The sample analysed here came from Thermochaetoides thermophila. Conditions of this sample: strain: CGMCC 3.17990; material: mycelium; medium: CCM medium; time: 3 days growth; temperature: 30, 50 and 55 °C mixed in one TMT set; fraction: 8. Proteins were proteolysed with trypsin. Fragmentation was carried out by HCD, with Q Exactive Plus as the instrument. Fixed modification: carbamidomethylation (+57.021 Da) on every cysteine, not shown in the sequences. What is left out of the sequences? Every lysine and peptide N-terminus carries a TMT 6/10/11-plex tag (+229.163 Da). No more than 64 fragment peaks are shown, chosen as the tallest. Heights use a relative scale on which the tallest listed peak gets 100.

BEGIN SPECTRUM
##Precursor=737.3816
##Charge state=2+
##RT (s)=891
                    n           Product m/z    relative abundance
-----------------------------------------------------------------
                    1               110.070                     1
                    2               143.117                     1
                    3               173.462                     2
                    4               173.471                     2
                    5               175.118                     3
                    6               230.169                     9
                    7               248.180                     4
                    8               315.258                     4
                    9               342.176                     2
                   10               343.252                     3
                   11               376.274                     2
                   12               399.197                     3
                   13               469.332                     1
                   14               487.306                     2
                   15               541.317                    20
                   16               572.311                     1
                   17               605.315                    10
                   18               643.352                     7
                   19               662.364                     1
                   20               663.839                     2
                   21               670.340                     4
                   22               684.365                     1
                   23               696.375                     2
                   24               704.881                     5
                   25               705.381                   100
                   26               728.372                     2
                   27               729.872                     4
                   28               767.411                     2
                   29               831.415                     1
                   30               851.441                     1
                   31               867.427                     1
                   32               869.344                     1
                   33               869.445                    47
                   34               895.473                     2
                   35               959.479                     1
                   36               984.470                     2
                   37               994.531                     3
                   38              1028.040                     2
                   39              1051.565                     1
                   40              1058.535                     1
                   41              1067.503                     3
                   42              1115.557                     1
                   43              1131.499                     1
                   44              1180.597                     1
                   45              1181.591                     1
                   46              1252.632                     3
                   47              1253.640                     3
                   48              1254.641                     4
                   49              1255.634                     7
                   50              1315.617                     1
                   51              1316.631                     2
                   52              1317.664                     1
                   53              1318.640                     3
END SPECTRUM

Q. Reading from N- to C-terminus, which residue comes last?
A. It is arginine (R).

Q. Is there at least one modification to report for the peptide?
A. Yes. The peptide carries the following: oxidation on M2.

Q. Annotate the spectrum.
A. y1 +R = 175.118, y6 = 572.311, y7 +A = 643.352, y9 +PE = 869.445, y10 +D = 984.470, y11 +M(+15.99) = 1131.499, b1 +L = 343.252, b3 +M(+15.99)D = 605.315, b5 +PE = 831.415, b7 +AG = 959.479, b8 +V = 1058.535, b9 +G = 1115.557, y3-NH3 = 342.176, y4-NH3 = 399.197, y9-H2O = 851.441, y11-CH4SO = 1067.503, b3-CH4SO = 541.317, b4-H2O = 684.365, b5-CH4SO = 767.411, b7-CH4SO = 895.473, b8-CH4SO = 994.531, b9-CH4SO = 1051.565, a1 = 315.258, precursor-CH4SO²⁺ = 705.381, precursor-H2O²⁺ = 728.372, cleaved tag = 230.169

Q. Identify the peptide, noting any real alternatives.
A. LM(+15.99)DPEAGVGPSR (99%)

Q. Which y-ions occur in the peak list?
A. y1, y6, y7, y9, y10 and y11.

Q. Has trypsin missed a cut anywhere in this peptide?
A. Zero.